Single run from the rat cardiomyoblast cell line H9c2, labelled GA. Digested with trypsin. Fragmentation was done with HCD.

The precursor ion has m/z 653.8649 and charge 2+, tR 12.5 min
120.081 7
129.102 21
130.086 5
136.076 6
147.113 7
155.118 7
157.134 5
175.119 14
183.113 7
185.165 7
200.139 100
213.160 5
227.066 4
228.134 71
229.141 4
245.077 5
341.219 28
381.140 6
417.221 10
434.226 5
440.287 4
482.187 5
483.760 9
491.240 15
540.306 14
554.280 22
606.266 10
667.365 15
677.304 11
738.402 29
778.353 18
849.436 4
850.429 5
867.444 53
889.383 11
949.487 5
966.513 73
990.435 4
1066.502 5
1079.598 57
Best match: NIIVEALHNQR
Conf.: almost certain
PTMs: none; Formula: C56H95N19O17; Precursor error: -0.1 ppm; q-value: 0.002; Precursor neutral mass: 1305.715 Da; Termini: one end was not made by the enzyme
Fragment assignments: 175.12 [y1] | 417.22 [y3] | 554.28 [y4] | 667.37 [y5] | 738.40 [y6] | 867.44 [y7] | 434.23 [y7^2+] | 966.51 [y8] | 483.76 [y8^2+] | 1079.60 [y9] | 540.31 [y9^2+] | 228.13 [b2] | 341.22 [b3] | 440.29 [b4] | 849.44 [y7-18] | 949.49 [y8-17] | 200.14 [a2] | 185.17 [internal IV-28] | 213.16 [internal IV]